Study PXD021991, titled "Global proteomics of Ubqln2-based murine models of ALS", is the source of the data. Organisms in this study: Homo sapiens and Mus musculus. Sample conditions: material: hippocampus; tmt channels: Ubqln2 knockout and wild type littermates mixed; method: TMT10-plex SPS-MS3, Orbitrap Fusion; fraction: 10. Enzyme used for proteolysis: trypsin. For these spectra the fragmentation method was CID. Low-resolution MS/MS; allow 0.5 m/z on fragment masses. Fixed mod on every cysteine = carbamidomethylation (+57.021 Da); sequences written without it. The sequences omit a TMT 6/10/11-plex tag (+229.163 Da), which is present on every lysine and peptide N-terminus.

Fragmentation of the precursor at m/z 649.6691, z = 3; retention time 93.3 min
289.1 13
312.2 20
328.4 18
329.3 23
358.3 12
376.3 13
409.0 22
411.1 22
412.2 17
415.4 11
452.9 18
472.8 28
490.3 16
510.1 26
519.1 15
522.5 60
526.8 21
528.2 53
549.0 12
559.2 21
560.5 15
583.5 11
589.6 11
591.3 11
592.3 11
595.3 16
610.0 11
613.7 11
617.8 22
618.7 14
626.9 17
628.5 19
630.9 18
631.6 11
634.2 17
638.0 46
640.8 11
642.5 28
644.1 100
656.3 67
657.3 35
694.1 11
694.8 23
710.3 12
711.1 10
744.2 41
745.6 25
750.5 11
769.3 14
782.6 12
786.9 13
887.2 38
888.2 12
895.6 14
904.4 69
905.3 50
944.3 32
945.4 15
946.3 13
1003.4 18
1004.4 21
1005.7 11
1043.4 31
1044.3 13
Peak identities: 312.2: y2; 411.1: y3; 510.1: y4; 657.3: y5; 744.2: y6; 904.4: y7; 452.9: y7^2+; 1003.4: y8; 528.2: b3; 656.3: b4; 944.3: b6; 1043.4: b7; 522.5: b7^2+; 887.2: b13^2+; 710.3: y11^2+ or b10-18^2+; 905.3: y7 13C; 945.4: b6 13C; 1044.3: b7 13C
Candidates, best first:
* QGLQCQVCSFVVHR (prob. 0.99)
Elemental formula: C80[13C]4H136N25[15N]O23S2
Theoretical neutral mass: 1945.9818 Da
Precursor mass error: +1.9 ppm
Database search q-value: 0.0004
Neutral mass: 1945.985 Da
Order not shown by the fragments: Q1-L3, C5-Q6